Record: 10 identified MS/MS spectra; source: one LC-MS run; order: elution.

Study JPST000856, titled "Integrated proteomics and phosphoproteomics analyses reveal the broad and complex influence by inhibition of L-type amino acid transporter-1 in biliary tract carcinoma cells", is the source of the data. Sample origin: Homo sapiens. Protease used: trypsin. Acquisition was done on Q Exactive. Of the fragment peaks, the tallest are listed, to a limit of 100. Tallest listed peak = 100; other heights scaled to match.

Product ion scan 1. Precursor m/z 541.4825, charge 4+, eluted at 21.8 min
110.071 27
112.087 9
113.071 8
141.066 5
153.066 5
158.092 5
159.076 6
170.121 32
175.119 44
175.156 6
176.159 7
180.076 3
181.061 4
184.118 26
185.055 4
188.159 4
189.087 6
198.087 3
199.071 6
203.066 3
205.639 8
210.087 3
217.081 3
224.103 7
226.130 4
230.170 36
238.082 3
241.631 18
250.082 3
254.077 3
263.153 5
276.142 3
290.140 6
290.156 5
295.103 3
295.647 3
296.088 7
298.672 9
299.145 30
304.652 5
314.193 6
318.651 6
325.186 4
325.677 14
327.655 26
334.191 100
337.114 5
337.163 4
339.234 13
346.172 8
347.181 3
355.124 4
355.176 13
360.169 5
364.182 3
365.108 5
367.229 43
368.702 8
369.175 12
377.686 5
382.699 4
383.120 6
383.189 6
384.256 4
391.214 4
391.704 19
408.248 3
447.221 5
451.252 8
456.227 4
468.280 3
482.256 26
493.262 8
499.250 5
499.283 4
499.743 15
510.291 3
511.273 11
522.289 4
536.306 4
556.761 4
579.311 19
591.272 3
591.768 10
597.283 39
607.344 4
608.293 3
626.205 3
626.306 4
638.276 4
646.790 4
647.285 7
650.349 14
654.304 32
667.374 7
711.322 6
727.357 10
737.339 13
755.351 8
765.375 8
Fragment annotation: {"175.119": "y1 +R", "468.280": "y3 +HR", "298.672": "y5++ +GA", "667.374": "y6 +A", "334.191": "y6++", "391.214": "y7++ +N", "499.250": "y9++ +SE", "556.761": "y10++ +D", "367.229": "b1 +(+229.16)-H", "184.118": "b1++", "482.256": "b2 +D", "241.631": "b2++", "597.283": "b3 +D", "299.145": "b3++", "654.304": "b4 +G", "327.655": "b4++", "755.351": "b5 +T", "158.092": "y1-NH3", "314.193": "y2-NH3", "451.252": "y3-NH3", "226.130": "y3-NH3++", "522.289": "y4-NH3", "579.311": "y5-NH3", "290.156": "y5-NH3++", "650.349": "y6-NH3", "325.677": "y6-NH3++", "382.699": "y7-NH3++", "447.221": "y8-NH3++", "591.272": "y11-H3PO4++", "290.140": "b3-H2O++", "318.651": "b4-H2O++", "737.339": "b5-H2O", "369.175": "b5-H2O++", "339.234": "a1", "626.306": "a4", "727.357": "a5", "141.066": "internal GT-H2O", "159.076": "internal GT", "185.055": "internal DS-H2O", "189.087": "internal SE-CO", "199.071": "internal SE-H2O", "203.066": "internal DS", "217.081": "internal SE", "337.163": "internal AGAH", "110.071": "imm H", "112.087": "imm R-NH3", "230.170": "whole tag", "591.768": "y11-H3PO4++ isotope"}
ID: (+229.16)-HDDGTQS(+79.97)DSENAGAHRR at M+1
Confidence: 90%
Could also be: none found
Elemental formula: C78[13C]4H130N30[15N]O36P
Cleavages seen: 12 of 16

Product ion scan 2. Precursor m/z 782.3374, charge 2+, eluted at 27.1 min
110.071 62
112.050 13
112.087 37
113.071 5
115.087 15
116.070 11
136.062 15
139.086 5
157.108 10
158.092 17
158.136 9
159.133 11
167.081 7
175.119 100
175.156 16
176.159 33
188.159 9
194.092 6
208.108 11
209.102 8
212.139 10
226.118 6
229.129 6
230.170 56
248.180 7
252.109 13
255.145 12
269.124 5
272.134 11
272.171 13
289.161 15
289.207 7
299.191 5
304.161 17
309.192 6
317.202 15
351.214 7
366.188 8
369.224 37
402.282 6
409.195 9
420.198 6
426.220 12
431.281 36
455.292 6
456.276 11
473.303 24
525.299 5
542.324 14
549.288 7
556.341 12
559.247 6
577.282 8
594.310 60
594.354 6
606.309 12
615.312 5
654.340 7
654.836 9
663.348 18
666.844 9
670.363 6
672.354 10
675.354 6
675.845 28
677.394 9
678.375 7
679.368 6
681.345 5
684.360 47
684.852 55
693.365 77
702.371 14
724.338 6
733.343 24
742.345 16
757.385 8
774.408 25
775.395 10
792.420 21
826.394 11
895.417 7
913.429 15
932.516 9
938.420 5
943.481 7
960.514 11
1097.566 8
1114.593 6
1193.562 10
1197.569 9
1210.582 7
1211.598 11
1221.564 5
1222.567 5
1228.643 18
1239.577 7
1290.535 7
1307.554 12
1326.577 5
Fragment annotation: {"175.119": "y1 +R", "289.161": "y2 +N", "426.220": "y3 +H", "594.310": "y5 +PA", "317.202": "b1 +(+229.16)-S", "473.303": "b2 +R", "157.108": "y1-H2O", "158.092": "y1-NH3", "272.134": "y2-NH3", "409.195": "y3-NH3", "577.282": "y5-NH3", "826.394": "y7-H3PO4", "455.292": "b2-H2O", "456.276": "b2-NH3", "542.324": "b3-H3PO4", "289.207": "a1", "733.343": "precursor-H3PO4++", "420.198": "internal PAHN", "110.071": "imm H", "112.087": "imm R-NH3", "230.170": "whole tag"}
ID: (+229.16)-SRS(+79.97)YS(+79.97)PAHNR
Confidence: 85%
Could also be: (+229.16)-SRSY(+79.97)S(+79.97)PAHNR, 5%; (+229.16)-SRS(+79.97)Y(+79.97)SPAHNR, 5%
Same sequence; the site is what is uncertain.
Elemental formula: C56[13C]4H97N20[15N]O24P2
Precursor mass error: +0.5 ppm
Cleavages seen: 6 of 9
Source protein: Thyroid hormone receptor-associated protein 3 (THRAP3, Q9Y2W1)

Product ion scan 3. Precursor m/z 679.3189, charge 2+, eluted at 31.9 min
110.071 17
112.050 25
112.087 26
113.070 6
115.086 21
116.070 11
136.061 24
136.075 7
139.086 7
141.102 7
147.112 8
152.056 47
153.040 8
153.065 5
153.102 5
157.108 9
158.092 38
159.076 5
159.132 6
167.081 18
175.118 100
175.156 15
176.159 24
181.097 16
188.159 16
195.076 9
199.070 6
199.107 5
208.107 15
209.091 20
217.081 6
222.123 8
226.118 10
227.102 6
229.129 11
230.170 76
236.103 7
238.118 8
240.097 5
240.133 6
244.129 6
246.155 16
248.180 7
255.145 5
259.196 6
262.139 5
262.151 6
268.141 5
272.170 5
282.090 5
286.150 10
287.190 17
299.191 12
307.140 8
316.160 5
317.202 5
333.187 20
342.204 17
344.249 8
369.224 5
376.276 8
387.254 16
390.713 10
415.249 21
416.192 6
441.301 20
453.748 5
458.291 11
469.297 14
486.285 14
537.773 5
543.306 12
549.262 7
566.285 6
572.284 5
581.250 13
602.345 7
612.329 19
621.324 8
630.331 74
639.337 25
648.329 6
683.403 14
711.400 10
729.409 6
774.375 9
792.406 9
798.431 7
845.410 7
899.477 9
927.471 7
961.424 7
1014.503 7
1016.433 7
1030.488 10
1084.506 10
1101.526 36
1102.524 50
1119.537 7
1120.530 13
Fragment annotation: {"175.118": "y1 +R", "246.155": "y2 +A", "333.187": "y3 +S", "549.262": "y5 +SE", "648.329": "y6 +V", "287.190": "b1 +(+229.16)-G", "415.249": "b2 +Q", "486.285": "b3 +A", "543.306": "b4 +G", "157.108": "y1-H2O", "158.092": "y1-NH3", "229.129": "y2-NH3", "316.160": "y3-NH3", "774.375": "y8-H3PO4", "845.410": "y9-H3PO4", "612.329": "b5-H3PO4", "711.400": "b6-H3PO4", "798.431": "b7-H3PO4", "927.471": "b8-H3PO4", "1014.503": "b9-H3PO4", "259.196": "a1", "387.254": "a2", "458.291": "a3", "630.331": "precursor-H3PO4++", "112.087": "imm R-NH3", "230.170": "whole tag"}
ID: (+229.16)-GQAGS(+79.97)VSESAR
Confidence: 95%
Could also be: none found
Elemental formula: C48[13C]4H90N16[15N]O23P
Precursor mass error: -0.4 ppm
Cleavages seen: 9 of 10
Source protein: Frizzled-6 (FZD6, O60353)

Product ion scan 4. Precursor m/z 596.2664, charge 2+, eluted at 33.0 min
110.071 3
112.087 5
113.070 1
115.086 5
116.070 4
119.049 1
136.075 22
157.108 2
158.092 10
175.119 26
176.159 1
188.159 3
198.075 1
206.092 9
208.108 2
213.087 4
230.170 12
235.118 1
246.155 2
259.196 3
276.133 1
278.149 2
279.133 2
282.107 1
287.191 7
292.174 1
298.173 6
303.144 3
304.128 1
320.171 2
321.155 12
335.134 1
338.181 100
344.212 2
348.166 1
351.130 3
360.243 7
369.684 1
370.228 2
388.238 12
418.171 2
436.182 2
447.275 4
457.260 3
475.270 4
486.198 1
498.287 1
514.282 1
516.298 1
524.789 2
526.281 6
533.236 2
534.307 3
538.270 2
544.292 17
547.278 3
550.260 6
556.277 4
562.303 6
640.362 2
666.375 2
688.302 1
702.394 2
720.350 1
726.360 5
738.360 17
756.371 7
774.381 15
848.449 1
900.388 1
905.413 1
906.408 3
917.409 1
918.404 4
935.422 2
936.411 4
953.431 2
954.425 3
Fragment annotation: {"175.119": "y1 +R", "338.181": "y2 +Y", "550.260": "y4 +PD", "287.191": "b1 +(+229.16)-G", "388.238": "b2 +T", "475.270": "b3 +S", "157.108": "y1-H2O", "158.092": "y1-NH3", "320.171": "y2-H2O", "321.155": "y2-NH3", "436.182": "y3-NH3", "533.236": "y4-NH3", "370.228": "b2-H2O", "457.260": "b3-H2O", "544.292": "b4-H3PO4", "756.371": "b6-H3PO4", "259.196": "a1", "360.243": "a2", "447.275": "a3", "547.278": "precursor-H3PO4++", "213.087": "internal PD", "112.087": "imm R-NH3", "136.075": "imm Y", "230.170": "whole tag"}
ID: (+229.16)-GTSS(+79.97)PDYR
Confidence: 98%
Could also be: none found
Elemental formula: C44[13C]4H76N12[15N]O20P
Precursor mass error: +0.9 ppm
Cleavages seen: 6 of 7
Source protein: TBC1 domain family member 9B (TBC1D9B, Q66K14)

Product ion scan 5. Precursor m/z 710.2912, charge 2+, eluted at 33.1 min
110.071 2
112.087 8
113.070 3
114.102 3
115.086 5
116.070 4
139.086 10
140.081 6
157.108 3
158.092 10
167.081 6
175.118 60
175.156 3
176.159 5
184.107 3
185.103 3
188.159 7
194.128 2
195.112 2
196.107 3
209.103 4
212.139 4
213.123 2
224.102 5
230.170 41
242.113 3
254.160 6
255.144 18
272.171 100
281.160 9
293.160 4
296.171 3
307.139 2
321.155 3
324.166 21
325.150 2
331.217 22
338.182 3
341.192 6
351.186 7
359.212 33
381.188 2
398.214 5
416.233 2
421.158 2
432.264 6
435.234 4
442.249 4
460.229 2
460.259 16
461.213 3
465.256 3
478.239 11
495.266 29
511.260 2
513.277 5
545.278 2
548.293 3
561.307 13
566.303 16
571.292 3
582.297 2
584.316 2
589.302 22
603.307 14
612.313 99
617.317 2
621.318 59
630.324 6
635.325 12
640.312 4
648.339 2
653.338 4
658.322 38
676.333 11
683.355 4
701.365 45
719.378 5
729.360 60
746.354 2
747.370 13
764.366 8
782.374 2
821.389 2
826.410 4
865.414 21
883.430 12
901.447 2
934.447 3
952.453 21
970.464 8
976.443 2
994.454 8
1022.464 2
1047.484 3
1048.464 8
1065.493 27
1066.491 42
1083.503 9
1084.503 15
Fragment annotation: {"175.118": "y1 +R", "272.171": "y2 +P", "359.212": "b1 +(+229.16)-E", "460.259": "b2 +T", "589.302": "b3 +E", "157.108": "y1-H2O", "158.092": "y1-NH3", "254.160": "y2-H2O", "255.144": "y2-NH3", "341.192": "y3-H3PO4", "421.158": "y3-H2O", "398.214": "y4-H3PO4", "495.266": "y5-H3PO4", "566.303": "y6-H3PO4", "442.249": "b2-H2O", "571.292": "b3-H2O", "658.322": "b4-H3PO4", "729.360": "b5-H3PO4", "826.410": "b6-H3PO4", "883.430": "b7-H3PO4", "331.217": "a1", "432.264": "a2", "561.307": "a3", "112.087": "imm R-NH3", "230.170": "whole tag"}
ID: (+229.16)-ETES(+79.97)APGS(+79.97)PR
Confidence: 95%
Could also be: none found
Elemental formula: C49[13C]4H89N14[15N]O26P2
Precursor mass error: -0.3 ppm
Cleavages seen: 5 of 9
Source protein: La-related protein 1 (LARP1, Q6PKG0)

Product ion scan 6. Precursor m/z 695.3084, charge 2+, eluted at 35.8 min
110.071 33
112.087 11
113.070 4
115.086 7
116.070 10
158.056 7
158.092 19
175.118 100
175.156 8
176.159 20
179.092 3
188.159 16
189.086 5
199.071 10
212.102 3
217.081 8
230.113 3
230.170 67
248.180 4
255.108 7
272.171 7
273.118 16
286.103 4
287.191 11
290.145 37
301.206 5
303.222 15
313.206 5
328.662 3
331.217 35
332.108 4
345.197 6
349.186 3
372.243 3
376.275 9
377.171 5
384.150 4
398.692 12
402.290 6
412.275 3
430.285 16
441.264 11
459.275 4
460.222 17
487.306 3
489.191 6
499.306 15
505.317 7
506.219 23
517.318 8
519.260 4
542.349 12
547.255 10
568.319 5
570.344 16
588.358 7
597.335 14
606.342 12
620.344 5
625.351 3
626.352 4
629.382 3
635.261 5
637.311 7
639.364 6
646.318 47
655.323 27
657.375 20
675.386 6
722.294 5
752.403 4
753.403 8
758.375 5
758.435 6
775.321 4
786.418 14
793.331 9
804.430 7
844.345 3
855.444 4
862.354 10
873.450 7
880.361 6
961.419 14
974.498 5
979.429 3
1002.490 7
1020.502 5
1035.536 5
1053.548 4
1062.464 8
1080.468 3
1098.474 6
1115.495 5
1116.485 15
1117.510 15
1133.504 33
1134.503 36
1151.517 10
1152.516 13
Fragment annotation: {"175.118": "y1 +R", "290.145": "y2 +D", "506.219": "y4 +SE", "635.261": "y5 +E", "722.294": "y6 +S", "793.331": "y7 +A", "331.217": "b1 +(+229.16)-T", "430.285": "b2 +V", "158.092": "y1-NH3", "273.118": "y2-NH3", "489.191": "y4-NH3", "775.321": "y7-H2O", "862.354": "y8-H3PO4", "961.419": "y9-H3PO4", "412.275": "b2-H2O", "499.306": "b3-H3PO4", "570.344": "b4-H3PO4", "657.375": "b5-H3PO4", "786.418": "b6-H3PO4", "873.450": "b7-H3PO4", "1002.490": "b8-H3PO4", "1117.510": "b9-H3PO4", "303.222": "a1", "402.290": "a2", "646.318": "precursor-H3PO4++", "189.086": "internal SE-CO", "199.071": "internal SE-H2O", "217.081": "internal SE", "332.108": "internal SED", "112.087": "imm R-NH3", "230.170": "whole tag"}
ID: (+229.16)-TVS(+79.97)ASESEDR
Confidence: 90%
Could also be: (+229.16)-TVSAS(+79.97)ESEDR, 5%
Same sequence; the site is what is uncertain.
Elemental formula: C49[13C]4H90N14[15N]O26P
Precursor mass error: -0.1 ppm
Cleavages seen: 8 of 9
Source protein: Cell cycle progression protein 1 (CCPG1, Q9ULG6)

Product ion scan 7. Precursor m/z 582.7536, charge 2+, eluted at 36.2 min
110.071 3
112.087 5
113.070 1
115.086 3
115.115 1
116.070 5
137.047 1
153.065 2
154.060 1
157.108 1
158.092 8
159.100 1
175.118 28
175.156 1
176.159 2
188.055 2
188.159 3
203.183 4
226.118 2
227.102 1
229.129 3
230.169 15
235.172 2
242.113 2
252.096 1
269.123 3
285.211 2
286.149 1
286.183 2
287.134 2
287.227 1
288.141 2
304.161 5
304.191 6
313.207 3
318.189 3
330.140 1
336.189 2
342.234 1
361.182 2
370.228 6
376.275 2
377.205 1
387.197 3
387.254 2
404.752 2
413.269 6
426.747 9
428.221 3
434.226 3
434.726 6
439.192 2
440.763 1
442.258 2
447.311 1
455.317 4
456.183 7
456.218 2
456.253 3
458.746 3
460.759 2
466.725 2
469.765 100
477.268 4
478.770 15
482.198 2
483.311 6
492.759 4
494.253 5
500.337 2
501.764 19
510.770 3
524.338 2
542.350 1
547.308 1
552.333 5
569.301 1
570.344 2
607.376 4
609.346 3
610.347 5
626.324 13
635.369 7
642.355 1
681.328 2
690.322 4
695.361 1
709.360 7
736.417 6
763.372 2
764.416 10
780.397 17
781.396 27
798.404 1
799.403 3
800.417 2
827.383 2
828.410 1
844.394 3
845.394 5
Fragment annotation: {"175.118": "y1 +R", "304.161": "y2 +E", "377.205": "b1 +(+229.16)-M(+15.99)", "434.226": "b2 +G", "547.308": "b3 +L", "157.108": "y1-H2O", "158.092": "y1-NH3", "286.149": "y2-H2O", "287.134": "y2-NH3", "387.197": "y3-CH4SO", "690.322": "y6-H3PO4", "370.228": "b2-CH4SO", "483.311": "b3-CH4SO", "763.372": "b5-H3PO4", "112.087": "imm R-NH3", "230.169": "whole tag"}
ID: (+229.16)-M(+15.99)GLS(+79.97)M(+15.99)ER
Confidence: 90%
Could also be: none found
Elemental formula: C40[13C]4H79N11[15N]O18PS2
Precursor mass error: +0.7 ppm
Cleavages seen: 5 of 6
Source protein: Heterogeneous nuclear ribonucleoprotein M (HNRNPM, P52272)

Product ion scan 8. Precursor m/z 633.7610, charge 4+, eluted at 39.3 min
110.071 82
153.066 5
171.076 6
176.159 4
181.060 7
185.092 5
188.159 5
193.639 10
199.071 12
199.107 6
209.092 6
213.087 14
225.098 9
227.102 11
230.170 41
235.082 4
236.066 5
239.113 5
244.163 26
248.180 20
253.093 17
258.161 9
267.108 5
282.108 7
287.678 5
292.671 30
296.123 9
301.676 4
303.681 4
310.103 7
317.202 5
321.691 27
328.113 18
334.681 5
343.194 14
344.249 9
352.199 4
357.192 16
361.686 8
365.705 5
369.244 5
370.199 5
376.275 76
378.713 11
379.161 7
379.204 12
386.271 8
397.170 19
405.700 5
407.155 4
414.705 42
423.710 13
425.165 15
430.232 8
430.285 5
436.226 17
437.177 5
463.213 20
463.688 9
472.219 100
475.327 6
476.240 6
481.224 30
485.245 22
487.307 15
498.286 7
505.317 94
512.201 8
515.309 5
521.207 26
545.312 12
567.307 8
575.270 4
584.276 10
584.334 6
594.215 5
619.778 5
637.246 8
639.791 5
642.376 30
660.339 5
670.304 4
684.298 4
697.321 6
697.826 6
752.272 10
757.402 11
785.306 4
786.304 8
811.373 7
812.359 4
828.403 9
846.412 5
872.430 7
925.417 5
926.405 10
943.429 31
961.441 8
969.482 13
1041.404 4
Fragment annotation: {"376.275": "y1 +K(+229.16)", "505.317": "y2 +E", "642.376": "y3 +H", "321.691": "y3++", "757.402": "y4 +D", "379.204": "y4++", "872.430": "y5 +D", "969.482": "y6 +P", "485.245": "y6++", "386.271": "b1 +(+229.16)-R", "193.639": "b1++", "515.309": "b2 +E", "258.161": "b2++", "463.688": "b5++ +S(+79.97)ED", "1041.404": "b6 +D", "521.207": "b6++", "487.307": "y2-H2O", "370.199": "y4-H2O++", "476.240": "y6-H2O++", "584.276": "y8-H3PO4++", "697.321": "y10-H3PO4++", "498.286": "b2-NH3", "584.334": "b3-H3PO4", "292.671": "b3-H3PO4++", "357.192": "b4-H3PO4++", "828.403": "b5-H3PO4", "414.705": "b5-H3PO4++", "943.429": "b6-H3PO4", "472.219": "b6-H3PO4++", "512.201": "b6-H2O++", "185.092": "internal DP-CO", "199.107": "internal PE-CO", "209.092": "internal PE-H2O", "213.087": "internal DP", "225.098": "internal DH-CO", "227.102": "internal PE", "239.113": "internal HE-CO", "253.093": "internal DH", "267.108": "internal HE", "328.113": "internal DDP", "594.215": "internal PDDHE", "110.071": "imm H", "230.170": "whole tag", "697.826": "y10-H3PO4++ isotope"}
ID: (+229.16)-RES(+79.97)EDDPES(+79.97)EPDDHEK(+229.16)
Confidence: 99%
Could also be: none found
Elemental formula: C91[13C]8H154N24[15N]2O47P2
Precursor mass error: +0.2 ppm
Cleavages seen: 10 of 15
Source protein: Intron Large complex component GCFC2 (GCFC2, P16383)

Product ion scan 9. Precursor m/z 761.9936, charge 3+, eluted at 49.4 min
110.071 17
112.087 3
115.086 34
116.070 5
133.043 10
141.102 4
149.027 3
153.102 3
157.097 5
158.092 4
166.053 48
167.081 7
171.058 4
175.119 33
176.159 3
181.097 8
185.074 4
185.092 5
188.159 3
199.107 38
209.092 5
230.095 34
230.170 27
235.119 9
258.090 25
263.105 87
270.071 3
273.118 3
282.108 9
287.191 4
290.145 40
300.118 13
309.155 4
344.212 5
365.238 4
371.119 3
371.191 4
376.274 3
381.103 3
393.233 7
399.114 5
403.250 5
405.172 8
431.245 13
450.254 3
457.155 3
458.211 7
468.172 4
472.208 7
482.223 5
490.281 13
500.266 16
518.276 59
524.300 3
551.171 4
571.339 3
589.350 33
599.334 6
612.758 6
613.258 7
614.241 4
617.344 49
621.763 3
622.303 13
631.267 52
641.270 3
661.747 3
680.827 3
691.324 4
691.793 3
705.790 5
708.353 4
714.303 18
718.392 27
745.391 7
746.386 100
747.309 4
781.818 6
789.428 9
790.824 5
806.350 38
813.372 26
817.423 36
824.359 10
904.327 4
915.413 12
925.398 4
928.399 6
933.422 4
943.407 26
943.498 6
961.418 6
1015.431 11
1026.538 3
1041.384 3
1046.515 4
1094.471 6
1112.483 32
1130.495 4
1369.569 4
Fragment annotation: {"175.119": "y1 +R", "290.145": "y2 +D", "405.172": "y3 +D", "631.267": "y5 +PE", "287.191": "b1 +(+229.16)-G", "344.212": "b2 +G", "431.245": "b3 +S", "518.276": "b4 +S", "617.344": "b5 +V", "746.386": "b6 +E", "817.423": "b7 +A", "158.092": "y1-NH3", "273.118": "y2-NH3", "613.258": "y5-H2O", "614.241": "y5-NH3", "714.303": "y6-H3PO4", "813.372": "y7-H3PO4", "928.399": "y8-H3PO4", "1015.431": "y9-H3PO4", "1112.483": "y10-H3PO4", "1369.569": "y12-H3PO4", "500.266": "b4-H2O", "599.334": "b5-H2O", "403.250": "a3", "490.281": "a4", "589.350": "a5", "718.392": "a6", "789.428": "a7", "157.097": "internal PS-CO", "167.081": "internal PS-H2O", "185.092": "internal PS", "230.095": "internal PC(+57.02)-CO", "258.090": "internal PC(+57.02)", "282.108": "internal PSD-H2O", "300.118": "internal PSD", "457.155": "internal PEDD", "112.087": "imm R-NH3", "133.043": "imm C(cam)", "230.170": "whole tag"}
ID: (+229.16)-GGSSVEAPC(+57.02)PSDVT(+79.97)PEDDR
Confidence: 99%
Could also be: none found
Elemental formula: C86[13C]4H144N24[15N]O40PS
Precursor mass error: +1.1 ppm
Cleavages seen: 11 of 18
Source protein: Uncharacterized protein KIAA1671 (KIAA1671, Q9BY89)

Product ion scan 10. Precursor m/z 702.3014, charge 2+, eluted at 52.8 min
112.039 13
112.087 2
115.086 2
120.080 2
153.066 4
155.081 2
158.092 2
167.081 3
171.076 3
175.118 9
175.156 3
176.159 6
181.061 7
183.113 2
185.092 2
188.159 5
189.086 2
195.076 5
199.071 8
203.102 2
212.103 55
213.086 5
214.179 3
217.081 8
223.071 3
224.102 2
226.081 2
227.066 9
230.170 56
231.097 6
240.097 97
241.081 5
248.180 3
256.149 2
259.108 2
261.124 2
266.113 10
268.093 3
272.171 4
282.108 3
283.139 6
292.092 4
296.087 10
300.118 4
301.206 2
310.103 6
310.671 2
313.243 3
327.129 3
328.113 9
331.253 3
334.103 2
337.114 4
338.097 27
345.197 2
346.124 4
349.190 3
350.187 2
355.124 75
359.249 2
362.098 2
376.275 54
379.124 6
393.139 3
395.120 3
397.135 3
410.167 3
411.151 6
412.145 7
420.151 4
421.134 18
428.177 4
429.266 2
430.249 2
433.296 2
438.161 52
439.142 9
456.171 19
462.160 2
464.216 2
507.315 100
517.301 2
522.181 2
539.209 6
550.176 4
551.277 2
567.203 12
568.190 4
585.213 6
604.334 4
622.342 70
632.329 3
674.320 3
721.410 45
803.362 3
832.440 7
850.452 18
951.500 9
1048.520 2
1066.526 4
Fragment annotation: {"376.275": "y1 +K(+229.16)", "507.315": "y2 +M", "622.342": "y3 +D", "721.410": "y4 +V", "850.452": "y5 +E", "951.500": "y6 +T", "1066.526": "y7 +D", "359.249": "y1-NH3", "604.334": "y3-H2O", "832.440": "y5-H2O", "1048.520": "y7-H2O", "240.097": "b2-H3PO4", "355.124": "b3-H3PO4", "456.171": "b4-H3PO4", "585.213": "b5-H3PO4", "189.086": "internal DT-CO", "199.071": "internal DT-H2O", "203.102": "internal TE-CO", "213.086": "internal TE-H2O", "217.081": "internal DT", "231.097": "internal TE", "328.113": "internal DTE-H2O", "346.124": "internal DTE", "230.170": "whole tag"}
ID: (+42.01)-S(+79.97)QDTEVDMK(+229.16)
Confidence: 99%
Could also be: none found
Elemental formula: C51[13C]4H92N12[15N]O25PS
Precursor mass error: -0.5 ppm
Cleavages seen: 7 of 8
Source protein: Amino acid transporter heavy chain SLC3A2 (SLC3A2, P08195)